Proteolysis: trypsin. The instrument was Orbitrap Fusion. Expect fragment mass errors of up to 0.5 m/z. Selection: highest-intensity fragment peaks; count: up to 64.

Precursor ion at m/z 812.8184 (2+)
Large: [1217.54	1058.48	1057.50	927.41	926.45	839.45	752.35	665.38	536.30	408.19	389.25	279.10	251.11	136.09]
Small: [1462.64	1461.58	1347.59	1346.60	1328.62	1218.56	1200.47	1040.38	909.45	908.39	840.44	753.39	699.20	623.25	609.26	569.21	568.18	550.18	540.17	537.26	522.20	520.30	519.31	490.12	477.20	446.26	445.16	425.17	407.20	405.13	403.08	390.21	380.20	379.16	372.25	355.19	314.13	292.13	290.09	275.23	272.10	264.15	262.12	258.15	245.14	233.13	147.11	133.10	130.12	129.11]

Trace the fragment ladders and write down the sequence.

The precursor is at m/z 812.8184, its charge is 2+, and its neutral mass is 1623.622 Da.

y ladder from the C-terminus, baseline water + proton = 19.018:
y1 147.11: +128.09 = K/Q
y2 275.23: +128.12 = K/Q
y3 389.25: +114.02 = N
y4 536.30: +147.05 = F
y5 665.38: +129.08 = E
y6 752.35: +86.97 = S
y7 839.45: +87.10 = S
y8 926.45: +87.00 = S
y9 1057.50: +131.05 = M
y10 1217.54: +160.04 = C(+57.02)
y11 1346.60: +129.06 = E
y12 1461.58: +114.98 = D
The last y ion falls 163.05 short of MH+, which corresponds to Y

Beginning at a proton (1.007), read the b ions from the N-terminus:
b2 279.10: +278.09 = a gap (could be D + Y, or F + M, or M + M(+15.99), in either order)
b3 408.19: +129.09 = E
b4 568.18: +159.99 = C(+57.02)
b5 699.20: +131.02 = M

We match the spectrum to YDEC(+57.02)MSSSEFNQK, calculated mass 1623.618 Da. Caveat: nothing in these steps tells K from Q.

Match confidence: 99%
Fragment matches: 147.11 is y1, 275.23 is y2, 389.25 is y3, 536.30 is y4, 665.38 is y5, 752.35 is y6, 839.45 is y7, 926.45 is y8, 1057.50 is y9, 1217.54 is y10, 609.26 is y10^2, 1346.60 is y11, 1461.58 is y12, 279.10 is b2, 408.19 is b3, 568.18 is b4, 699.20 is b5, 129.11 is y1-H2O, 258.15 is y2-NH3, 372.25 is y3-NH3, 519.31 is y4-NH3, 908.39 is y8-H2O, 909.45 is y8-NH3, 1040.38 is y9-NH3, 1200.47 is y10-NH3, 1328.62 is y11-H2O, 262.12 is b2-NH3, 550.18 is b4-H2O, 251.11 is a2, 540.17 is a4, 537.26 is y4+i, 569.21 is b4+i, 753.39 is y6+i, 840.44 is y7+i, 927.41 is y8+i, 1058.48 is y9+i, 1218.56 is y10+i, 1347.59 is y11+i, 1462.64 is y12+i